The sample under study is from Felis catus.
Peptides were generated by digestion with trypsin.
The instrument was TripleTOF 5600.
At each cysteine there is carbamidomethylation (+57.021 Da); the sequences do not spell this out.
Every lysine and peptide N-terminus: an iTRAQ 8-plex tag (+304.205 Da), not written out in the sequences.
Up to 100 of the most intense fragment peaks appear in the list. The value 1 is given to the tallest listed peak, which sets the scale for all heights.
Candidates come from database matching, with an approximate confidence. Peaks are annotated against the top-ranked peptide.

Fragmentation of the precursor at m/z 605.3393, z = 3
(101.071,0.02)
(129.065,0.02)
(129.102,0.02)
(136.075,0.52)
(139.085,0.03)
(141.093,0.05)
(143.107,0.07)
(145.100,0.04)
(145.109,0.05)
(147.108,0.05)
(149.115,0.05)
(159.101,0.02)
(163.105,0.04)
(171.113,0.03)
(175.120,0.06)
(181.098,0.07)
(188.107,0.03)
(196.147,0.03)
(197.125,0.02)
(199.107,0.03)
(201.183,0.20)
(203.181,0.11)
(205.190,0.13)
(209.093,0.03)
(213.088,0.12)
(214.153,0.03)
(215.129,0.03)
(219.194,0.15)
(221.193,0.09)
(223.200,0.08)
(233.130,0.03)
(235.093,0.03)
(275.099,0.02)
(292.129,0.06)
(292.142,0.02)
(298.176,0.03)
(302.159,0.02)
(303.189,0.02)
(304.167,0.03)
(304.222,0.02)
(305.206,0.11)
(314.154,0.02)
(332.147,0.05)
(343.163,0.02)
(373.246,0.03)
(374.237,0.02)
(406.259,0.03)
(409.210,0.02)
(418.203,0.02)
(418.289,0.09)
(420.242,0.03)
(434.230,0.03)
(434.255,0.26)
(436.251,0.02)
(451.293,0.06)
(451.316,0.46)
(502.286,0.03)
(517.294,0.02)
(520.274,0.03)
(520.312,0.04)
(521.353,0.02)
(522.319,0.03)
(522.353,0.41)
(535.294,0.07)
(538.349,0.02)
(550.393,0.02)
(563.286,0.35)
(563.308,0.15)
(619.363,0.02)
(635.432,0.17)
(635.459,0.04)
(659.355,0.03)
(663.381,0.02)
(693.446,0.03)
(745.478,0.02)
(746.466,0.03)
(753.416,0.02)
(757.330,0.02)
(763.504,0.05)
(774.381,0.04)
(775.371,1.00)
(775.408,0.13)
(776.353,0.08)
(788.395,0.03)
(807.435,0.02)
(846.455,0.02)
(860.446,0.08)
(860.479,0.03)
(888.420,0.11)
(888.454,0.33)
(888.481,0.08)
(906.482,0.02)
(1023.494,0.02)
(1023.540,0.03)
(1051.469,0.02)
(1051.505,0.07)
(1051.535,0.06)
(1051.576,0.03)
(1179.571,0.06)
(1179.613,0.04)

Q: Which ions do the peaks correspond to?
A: 451.316 (y1) | 522.353 (y2) | 635.432 (y3) | 763.504 (y4) | 434.255 (b1) | 563.308 (b2) | 775.371 (b4) | 888.454 (b5) | 1051.535 (b6) | 1179.571 (b7) | 746.466 (y4-17) | 406.259 (a1) | 535.294 (a2) | 213.088 (internal PD) | 292.129 (internal YQ) | 101.071 (imm. Q) | 136.075 (imm. Y)

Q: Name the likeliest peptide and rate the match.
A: EEPDIYQIAK (0.99)

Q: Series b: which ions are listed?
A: b1, b2, b4, b5, b6 and b7.

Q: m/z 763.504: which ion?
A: The ion observed at m/z 763.504 is y4. It represents the last 4 residues (QIAK), charge 1+.

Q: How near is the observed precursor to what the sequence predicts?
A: The calculated m/z equals 605.3434; accordingly, the error equals -6.7 ppm.